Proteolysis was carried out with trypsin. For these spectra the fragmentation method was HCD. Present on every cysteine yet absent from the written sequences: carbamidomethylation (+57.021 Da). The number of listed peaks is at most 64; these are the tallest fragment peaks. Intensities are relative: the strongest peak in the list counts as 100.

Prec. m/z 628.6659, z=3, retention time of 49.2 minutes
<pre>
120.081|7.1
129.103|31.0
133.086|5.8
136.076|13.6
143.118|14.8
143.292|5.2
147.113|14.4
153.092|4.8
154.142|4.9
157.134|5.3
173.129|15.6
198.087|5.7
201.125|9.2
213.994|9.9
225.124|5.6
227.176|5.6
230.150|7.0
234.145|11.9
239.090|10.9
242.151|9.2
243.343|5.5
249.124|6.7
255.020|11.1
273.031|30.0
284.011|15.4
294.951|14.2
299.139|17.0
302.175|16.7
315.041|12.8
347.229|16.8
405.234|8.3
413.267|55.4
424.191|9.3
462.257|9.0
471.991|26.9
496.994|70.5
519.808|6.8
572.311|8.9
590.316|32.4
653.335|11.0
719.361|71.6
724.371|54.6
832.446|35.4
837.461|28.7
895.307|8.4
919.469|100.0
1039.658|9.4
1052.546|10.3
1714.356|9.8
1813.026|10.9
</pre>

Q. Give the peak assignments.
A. 129.103 [y1-H2O], 136.076 [Imm-Y], 147.113 [y1], 173.129 [internal SL-CO], 201.125 [internal SL], 230.150 [b2], 234.145 [y2], 242.151 [internal LQ], 347.229 [y3], 424.191 [internal M[Oxidation]YL], 462.257 [y4], 572.311 [y5-H2O], 590.316 [y5], 653.335 [b5], 719.361 [y6], 724.371 [b6], 832.446 [y7], 837.461 [b7], 919.469 [y8], 1052.546 [b9]

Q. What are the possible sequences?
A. TKM[Oxidation]YLALQSLEQDLSK
How sure: 0.99

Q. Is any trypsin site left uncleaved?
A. 1 skipped, after K2.

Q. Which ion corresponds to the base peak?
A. At m/z 919.469 the ion is y8, which denotes the last 8 residues (SLEQDLSK), charge 1+.